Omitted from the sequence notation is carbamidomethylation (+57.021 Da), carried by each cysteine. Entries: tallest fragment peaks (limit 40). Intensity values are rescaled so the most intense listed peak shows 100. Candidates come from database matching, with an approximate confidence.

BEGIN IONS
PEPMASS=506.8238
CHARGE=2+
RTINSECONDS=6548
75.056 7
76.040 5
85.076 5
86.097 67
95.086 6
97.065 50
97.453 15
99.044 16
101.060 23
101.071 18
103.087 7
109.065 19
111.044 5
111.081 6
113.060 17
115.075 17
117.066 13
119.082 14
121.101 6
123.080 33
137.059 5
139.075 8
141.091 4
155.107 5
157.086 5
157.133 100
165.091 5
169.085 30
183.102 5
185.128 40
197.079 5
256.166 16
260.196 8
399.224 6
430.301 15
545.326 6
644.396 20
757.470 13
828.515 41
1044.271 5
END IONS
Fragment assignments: 260.196 is y2 +LK | 430.301 is y4 +GL | 545.326 is y5 +D | 644.396 is y6 +V | 757.470 is y7 +L | 828.515 is y8 +A | 185.128 is b2 +AI | 256.166 is b3 +A | 157.133 is a2 | 399.224 is int ALVD | 86.097 is L/I immonium
Ranking:
1. AIALVDGLLK (prob. 99%)
Mods: none; Chemical formula: C47H85N11O13; Calculated mass: 1011.6328 Da; Explained intensity: 48%; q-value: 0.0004; Protein: tRNA-binding domain-containing protein (CHLRE_07g326950v5, A0A2K3DJL0); Protein's organism: Chlamydomonas reinhardtii; Measured neutral mass: 1011.633 Da

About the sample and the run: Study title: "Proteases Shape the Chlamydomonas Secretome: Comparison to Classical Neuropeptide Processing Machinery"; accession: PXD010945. Origin (species): Chlamydomonas reinhardtii. Sample details: material: soluble secretome of mating gametes; extract: SDS-PAGE gel slice, tryptic digest. The proteins were cleaved with trypsin. These spectra were measured on Orbitrap Fusion.